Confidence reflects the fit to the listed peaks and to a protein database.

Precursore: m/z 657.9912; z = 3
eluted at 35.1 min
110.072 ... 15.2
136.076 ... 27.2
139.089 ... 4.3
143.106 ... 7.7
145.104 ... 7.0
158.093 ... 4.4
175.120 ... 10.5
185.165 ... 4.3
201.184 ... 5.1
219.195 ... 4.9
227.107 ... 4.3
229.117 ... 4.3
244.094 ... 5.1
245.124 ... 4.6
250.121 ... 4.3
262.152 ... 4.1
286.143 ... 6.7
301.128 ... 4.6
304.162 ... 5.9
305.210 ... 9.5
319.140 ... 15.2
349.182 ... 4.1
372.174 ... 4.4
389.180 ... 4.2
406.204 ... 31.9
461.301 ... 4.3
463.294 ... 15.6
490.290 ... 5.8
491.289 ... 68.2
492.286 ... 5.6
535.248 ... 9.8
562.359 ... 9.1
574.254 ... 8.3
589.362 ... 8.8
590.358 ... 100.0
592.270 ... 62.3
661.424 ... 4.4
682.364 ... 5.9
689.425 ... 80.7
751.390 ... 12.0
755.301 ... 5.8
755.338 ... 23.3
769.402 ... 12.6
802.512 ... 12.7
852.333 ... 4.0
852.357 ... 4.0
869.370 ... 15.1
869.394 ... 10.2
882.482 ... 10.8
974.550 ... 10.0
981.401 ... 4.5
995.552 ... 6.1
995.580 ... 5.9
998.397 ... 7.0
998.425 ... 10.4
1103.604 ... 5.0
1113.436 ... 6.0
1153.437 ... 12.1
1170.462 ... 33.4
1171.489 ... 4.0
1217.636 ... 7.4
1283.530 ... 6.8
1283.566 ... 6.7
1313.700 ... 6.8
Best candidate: [iTRAQ8plex]-WVVIGDENYGEGSSR 99%
Molecular formula: C79[13C]7H130N23[15N]O29
Matched intensity: 74%
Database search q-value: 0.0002
Species: Felis catus
Order not shown by the fragments: none
Marked peaks:
immonium Y 136.076
y1-NH3 158.093
y1 175.120
int. EN 244.094
y2-NH3 245.124
y2 262.152
tag ion 305.210
y3 349.182
y4-NH3 389.180
y4 406.204
a1 463.294
b1 491.289
y5 535.248
a2 562.359
y6-H2O 574.254
b2 590.358
y6 592.270
a3 661.424
b3 689.425
y7 755.338
b4 802.512
y8-NH3 852.357
y8 869.370
b6 974.550
y9-NH3 981.401
y9 998.425
b7 1103.604
y10 1113.436
y11-NH3 1153.437
y11 1170.462
b8 1217.636
y12 1283.566

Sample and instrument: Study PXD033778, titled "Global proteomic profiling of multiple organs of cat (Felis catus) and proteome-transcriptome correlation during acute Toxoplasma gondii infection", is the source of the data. This one is from Felis catus. Sample conditions: time: 7 days post-infection. The proteins underwent trypsin digestion. Instrument for these spectra: TripleTOF 5600.